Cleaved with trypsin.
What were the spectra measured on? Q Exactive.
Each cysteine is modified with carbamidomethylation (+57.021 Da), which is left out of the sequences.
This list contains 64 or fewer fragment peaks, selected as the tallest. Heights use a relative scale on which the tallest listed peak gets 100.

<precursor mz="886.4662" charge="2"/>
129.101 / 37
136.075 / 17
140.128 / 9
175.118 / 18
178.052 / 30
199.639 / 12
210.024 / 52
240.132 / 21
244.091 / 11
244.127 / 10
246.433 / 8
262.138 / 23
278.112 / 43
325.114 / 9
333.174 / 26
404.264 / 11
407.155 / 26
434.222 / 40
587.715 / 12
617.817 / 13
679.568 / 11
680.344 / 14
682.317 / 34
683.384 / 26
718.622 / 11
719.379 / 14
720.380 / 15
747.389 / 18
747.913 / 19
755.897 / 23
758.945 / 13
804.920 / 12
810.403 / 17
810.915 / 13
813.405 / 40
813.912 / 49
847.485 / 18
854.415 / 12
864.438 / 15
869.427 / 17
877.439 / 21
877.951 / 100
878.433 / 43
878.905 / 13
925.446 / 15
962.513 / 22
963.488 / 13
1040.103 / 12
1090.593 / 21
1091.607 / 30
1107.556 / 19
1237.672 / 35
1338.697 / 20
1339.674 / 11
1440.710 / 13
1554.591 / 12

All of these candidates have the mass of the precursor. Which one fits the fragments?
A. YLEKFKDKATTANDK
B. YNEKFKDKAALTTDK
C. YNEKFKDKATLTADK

C, sequence YNEKFKDKATLTADK.

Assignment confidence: 0.99
Peak identities: 262.138 = y2 | 333.174 = y3 | 434.222 = y4 | 719.379 = y7 | 847.485 = y8 | 962.513 = y9 | 1090.593 = y10 | 1237.672 = y11 | 683.384 = y12²⁺ | 747.913 = y13²⁺ | 804.920 = y14²⁺ | 278.112 = b2 | 407.155 = b3 | 682.317 = b5 | 810.403 = b6 | 925.446 = b7 | 1338.697 = b11 | 720.380 = b12²⁺ | 755.897 = b13²⁺ | 813.405 = b14²⁺ | 129.101 = y1-H2O | 244.127 = y2-H2O | 1107.556 = b9-NH3 | 747.389 = b13-NH3²⁺ | 877.439 = prec-H2O²⁺ | 877.951 = prec-NH3²⁺ | 244.091 = int(NE) | 404.264 = int(KFK) | 136.075 = imm(Y) | 813.912 = b14²⁺+i